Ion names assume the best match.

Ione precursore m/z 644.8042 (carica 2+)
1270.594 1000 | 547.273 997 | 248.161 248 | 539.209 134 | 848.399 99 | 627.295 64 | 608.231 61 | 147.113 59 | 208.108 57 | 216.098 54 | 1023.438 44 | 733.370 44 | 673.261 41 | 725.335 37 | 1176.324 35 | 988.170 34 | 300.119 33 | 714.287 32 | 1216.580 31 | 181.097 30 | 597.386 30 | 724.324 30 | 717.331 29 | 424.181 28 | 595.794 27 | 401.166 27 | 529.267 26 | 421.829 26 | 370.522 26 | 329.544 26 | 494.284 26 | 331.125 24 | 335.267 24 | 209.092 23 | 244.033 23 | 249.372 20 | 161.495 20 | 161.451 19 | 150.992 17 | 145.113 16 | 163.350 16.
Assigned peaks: 147.113 y1, 248.161 y2, 547.273 y5, 733.370 y7, 848.399 y8, 208.108 b2-H2O, 209.092 b2-NH3, 424.181 b4-NH3, 539.209 b5-NH3, 724.324 b7-H2O, 1023.438 b10-H2O, 216.098 int(SQ), 300.119 int(PSD), 331.125 int(SQD), 401.166 int(PSDT)
Interpretation: QPSQDSVPSDTK 90%
Molecular formula: C52H85N15O23
Theoretical neutral mass: 1287.5943 Da
Precursor mass error: -0.3 ppm
Cleavages seen: 5 of 11

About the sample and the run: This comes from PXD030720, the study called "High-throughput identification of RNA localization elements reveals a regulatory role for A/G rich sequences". The sample under study is from Mus musculus. The sample: material: RNA pull-down eluate from differentiated neuronal cell lysate; extract: desthiobiotinylated RNA affinity purification. Peptides were generated by digestion with trypsin. Spectra from Q Exactive HF. Fragment peaks have been charge-reduced to 1+ wherever their charge could be determined.